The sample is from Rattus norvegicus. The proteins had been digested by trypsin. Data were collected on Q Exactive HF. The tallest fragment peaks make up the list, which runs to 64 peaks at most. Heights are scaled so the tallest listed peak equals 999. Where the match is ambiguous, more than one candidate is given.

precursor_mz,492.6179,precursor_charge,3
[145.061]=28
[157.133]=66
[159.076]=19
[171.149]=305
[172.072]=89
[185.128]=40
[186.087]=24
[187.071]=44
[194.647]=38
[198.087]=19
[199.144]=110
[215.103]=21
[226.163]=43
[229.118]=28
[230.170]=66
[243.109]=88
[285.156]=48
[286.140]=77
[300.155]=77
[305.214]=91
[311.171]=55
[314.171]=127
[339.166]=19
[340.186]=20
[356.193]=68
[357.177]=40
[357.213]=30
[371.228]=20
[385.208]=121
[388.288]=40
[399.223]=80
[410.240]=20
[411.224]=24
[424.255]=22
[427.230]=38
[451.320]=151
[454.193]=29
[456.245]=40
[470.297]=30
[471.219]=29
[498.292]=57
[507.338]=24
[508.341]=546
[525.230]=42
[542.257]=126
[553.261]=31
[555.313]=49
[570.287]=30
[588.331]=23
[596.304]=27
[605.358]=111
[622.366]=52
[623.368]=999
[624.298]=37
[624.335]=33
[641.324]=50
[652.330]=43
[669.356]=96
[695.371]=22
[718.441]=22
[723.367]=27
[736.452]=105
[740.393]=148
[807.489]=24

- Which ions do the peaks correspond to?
  451.320 (y1 +K(+304.21)) | 226.163 (y1++) | 508.341 (y2 +G) | 623.368 (y3 +D) | 736.452 (y4 +I) | 807.489 (y5 +A) | 199.144 (b2 +VV) | 314.171 (b3 +D) | 385.208 (b4 +A) | 498.292 (b5 +L) | 555.313 (b6 +G) | 669.356 (b7 +N) | 740.393 (b8 +A) | 605.358 (y3-H2O) | 718.441 (y4-H2O) | 652.330 (b7-NH3) | 723.367 (b8-NH3) | 171.149 (a2) | 357.213 (a4) | 470.297 (a5) | 157.133 (internal AL-CO) | 159.076 (internal DA-CO) | 172.072 (internal GN) | 185.128 (internal AL) | 186.087 (internal NA) | 187.071 (internal DA) | 215.103 (internal VD) | 229.118 (internal ID) | 243.109 (internal GNA) | 285.156 (internal LGN) | 286.140 (internal VDA) | 300.155 (internal DAL) | 356.193 (internal ALGN) | 357.177 (internal DALG) | 399.223 (internal VDAL) | 305.214 (whole tag)

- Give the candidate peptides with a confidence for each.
  VVDALGNAIDGK(+304.21)
Match probability: 0.99